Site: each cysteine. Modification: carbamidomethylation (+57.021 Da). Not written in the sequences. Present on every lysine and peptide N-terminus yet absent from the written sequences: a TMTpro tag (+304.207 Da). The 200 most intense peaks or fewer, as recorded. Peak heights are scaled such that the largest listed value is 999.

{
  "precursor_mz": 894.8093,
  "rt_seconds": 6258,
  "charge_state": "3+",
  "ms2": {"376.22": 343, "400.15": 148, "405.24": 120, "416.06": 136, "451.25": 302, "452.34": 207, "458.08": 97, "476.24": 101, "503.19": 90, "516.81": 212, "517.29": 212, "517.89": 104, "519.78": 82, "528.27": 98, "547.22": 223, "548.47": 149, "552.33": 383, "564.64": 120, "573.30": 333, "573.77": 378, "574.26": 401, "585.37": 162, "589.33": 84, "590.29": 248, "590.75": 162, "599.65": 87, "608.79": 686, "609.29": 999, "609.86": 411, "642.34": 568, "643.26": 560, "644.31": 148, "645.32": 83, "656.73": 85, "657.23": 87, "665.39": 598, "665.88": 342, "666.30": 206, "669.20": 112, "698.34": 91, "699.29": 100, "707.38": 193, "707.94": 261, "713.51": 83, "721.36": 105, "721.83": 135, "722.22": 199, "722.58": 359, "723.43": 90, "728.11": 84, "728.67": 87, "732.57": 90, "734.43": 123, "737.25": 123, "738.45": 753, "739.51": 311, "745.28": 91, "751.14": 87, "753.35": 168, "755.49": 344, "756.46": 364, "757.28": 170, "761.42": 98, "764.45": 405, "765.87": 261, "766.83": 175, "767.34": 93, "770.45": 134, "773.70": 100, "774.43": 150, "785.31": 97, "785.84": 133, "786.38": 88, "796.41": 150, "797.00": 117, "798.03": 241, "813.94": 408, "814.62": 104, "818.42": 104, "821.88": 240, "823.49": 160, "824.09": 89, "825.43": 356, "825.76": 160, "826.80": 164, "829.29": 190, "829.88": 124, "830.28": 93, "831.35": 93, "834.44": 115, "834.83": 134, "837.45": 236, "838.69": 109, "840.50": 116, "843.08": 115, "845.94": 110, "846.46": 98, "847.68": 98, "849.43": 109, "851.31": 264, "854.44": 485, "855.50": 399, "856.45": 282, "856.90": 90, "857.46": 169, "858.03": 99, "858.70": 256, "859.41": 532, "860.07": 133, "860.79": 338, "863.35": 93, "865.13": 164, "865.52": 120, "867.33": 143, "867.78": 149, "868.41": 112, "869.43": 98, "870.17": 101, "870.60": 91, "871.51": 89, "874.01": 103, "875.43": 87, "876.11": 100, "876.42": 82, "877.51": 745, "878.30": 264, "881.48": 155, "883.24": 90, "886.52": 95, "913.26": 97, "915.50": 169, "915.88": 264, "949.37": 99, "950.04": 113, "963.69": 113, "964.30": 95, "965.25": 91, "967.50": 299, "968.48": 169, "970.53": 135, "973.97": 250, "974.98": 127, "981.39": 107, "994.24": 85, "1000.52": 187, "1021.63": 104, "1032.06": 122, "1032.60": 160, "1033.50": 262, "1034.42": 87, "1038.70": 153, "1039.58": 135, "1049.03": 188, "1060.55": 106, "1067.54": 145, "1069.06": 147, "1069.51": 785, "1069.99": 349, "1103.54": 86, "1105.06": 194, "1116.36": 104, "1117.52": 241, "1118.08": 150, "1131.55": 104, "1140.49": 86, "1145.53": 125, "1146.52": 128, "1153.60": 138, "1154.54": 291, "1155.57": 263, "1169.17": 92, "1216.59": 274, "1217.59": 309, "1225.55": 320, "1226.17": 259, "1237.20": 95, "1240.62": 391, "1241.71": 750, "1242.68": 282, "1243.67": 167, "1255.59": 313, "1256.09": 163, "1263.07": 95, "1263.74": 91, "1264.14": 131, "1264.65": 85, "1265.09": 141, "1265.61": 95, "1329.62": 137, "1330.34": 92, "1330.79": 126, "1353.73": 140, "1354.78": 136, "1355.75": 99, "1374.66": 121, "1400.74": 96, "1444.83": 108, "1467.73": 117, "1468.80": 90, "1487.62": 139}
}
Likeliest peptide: APDGEEELALLSDAIVLGCLHR 99%
Modifications: only the fixed ones
Molecular formula: C110[13C]7H193N29[15N]2O38S
Calculated monoisotopic mass: 2681.4019 Da
Bonds covered: 12 of 21
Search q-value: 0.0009
Protein match: Putative secreted/membrane protein (KY5_5493, A0A291QFN2)
Residues: 96-117
Neutral mass: 2681.406 Da
Order not shown by the fragments: P2-E5, E6-L8, D13-A14, C19-R22
Ions assigned: 376.22: b1+, 585.37: y4+, 642.34: y5+, 721.83: b11++, 755.49: y6+, 756.46: b12-H2O++ or b5-H2O+, 774.43: b5+, 813.94: b13-H2O++, 854.44: y7+, 967.50: y8+, 968.48: y8+ isotope, 1145.53: b8+, 1153.60: y10+, 1216.59: b9+, 1240.62: y11+, 1329.62: b10+, 1353.73: y12+, 1354.78: y12+ isotope

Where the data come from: The sample derives from Streptomyces formicae. Recorded for this sample: material: whole-cell biomass; medium: SFM agar; time: 5 days growth. The proteins were cleaved with trypsin. Tandem mass spectra were obtained on Orbitrap Eclipse by means of CID fragmentation. The fragment scans are low resolution (about ±0.5 m/z).